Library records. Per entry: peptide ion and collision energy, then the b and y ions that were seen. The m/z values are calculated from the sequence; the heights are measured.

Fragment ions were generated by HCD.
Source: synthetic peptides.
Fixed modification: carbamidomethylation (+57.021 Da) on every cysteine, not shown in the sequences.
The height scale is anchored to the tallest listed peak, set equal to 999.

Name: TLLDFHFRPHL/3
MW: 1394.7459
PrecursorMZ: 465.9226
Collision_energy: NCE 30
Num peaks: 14
132.102 240 y1
215.139 190 b2
269.161 50 y2
366.214 130 y3
403.725 410 y6^2
477.259 460 y7^2
522.315 120 y4
534.772 519 y8^2
591.314 999 y9^2
647.856 190 y10^2
669.383 480 y5
806.442 150 y6
953.510 50 y7
1068.537 50 y8

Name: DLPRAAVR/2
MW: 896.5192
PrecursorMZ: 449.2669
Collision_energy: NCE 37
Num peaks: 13
175.119 340 y1
229.118 40 b2
274.187 10 y2
286.685 20 y5^2
335.211 250 y6^2
345.224 30 y3
391.753 999 y7^2
416.262 180 y4
482.272 20 b4
553.309 20 b5
624.346 80 b6
669.415 20 y6
723.415 50 b7

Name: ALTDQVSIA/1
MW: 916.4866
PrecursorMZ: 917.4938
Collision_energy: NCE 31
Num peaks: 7
185.128 446 b2
286.176 384 b3
401.203 292 b4
529.262 999 b5
628.330 876 b6
715.362 338 b7
828.446 154 b8